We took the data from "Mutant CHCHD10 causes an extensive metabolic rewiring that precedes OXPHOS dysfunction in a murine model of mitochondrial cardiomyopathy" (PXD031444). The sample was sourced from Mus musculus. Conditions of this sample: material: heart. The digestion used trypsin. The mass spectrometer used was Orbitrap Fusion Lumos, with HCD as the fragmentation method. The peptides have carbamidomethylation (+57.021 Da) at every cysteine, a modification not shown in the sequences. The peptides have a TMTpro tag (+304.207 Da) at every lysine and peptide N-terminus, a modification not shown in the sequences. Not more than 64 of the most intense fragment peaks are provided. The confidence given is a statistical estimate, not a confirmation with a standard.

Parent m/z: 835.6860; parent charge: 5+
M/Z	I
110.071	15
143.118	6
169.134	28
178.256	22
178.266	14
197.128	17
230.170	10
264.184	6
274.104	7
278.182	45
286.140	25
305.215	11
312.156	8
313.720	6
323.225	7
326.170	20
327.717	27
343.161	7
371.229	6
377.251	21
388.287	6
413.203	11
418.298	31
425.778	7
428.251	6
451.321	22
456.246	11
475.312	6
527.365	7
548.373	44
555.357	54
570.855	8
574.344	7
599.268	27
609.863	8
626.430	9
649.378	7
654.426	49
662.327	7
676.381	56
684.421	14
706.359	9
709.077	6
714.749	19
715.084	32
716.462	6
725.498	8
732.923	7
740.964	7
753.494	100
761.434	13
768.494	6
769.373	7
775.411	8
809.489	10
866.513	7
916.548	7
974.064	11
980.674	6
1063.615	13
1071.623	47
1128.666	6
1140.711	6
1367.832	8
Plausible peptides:
#1 LHVVPVESADLGIGDLIPVDVNHLNICKPK | high, 99%
PTMs: only the fixed ones | Chemical formula: C170[13C]21H316N42[15N]6O52S | Mass error: +3.1 ppm | Matched intensity: 83% | Bonds covered: 19 of 29 | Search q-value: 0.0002 | Protein: Protein SERAC1 (Serac1, Q3U213) | Species: Mus musculus | Precursor neutral mass: 4173.394 Da
Fragment ions: y_1 = 451.32, y_2 = 548.37, y_3 = 980.67, y_4 = 1140.71, y_4(2+) = 570.86, y_6 = 1367.83, y_6(2+) = 684.42, y_7(2+) = 740.96, y_8(2+) = 809.49, y_9(2+) = 866.51, y_11(3+) = 649.38, y_13(2+) = 1071.62, y_13(3+) = 714.75, b_1 = 418.30, b_2 = 555.36, b_2(2+) = 278.18, b_3 = 654.43, b_3(2+) = 327.72, b_4 = 753.49, b_4(2+) = 377.25, b_5(2+) = 425.78, b_6(2+) = 475.31, b_10(2+) = 676.38, b_11(2+) = 732.92, b_12(2+) = 761.43, b_8-H2O(2+) = 574.34, b_9-H2O(2+) = 609.86, a_2 = 527.37, a_3 = 626.43, a_4 = 725.50, internal-VP-CO = 169.13, internal-VP = 197.13, internal-SAD = 274.10, internal-DLG = 286.14, internal-PVD = 312.16, internal-PVE = 326.17, internal-GIGD = 343.16, internal-PVES = 413.20, internal-PVESAD = 599.27, internal-PVDVNH = 662.33, H immonium = 110.07, cleaved tag = 305.22, y_13(3+) 13C = 715.08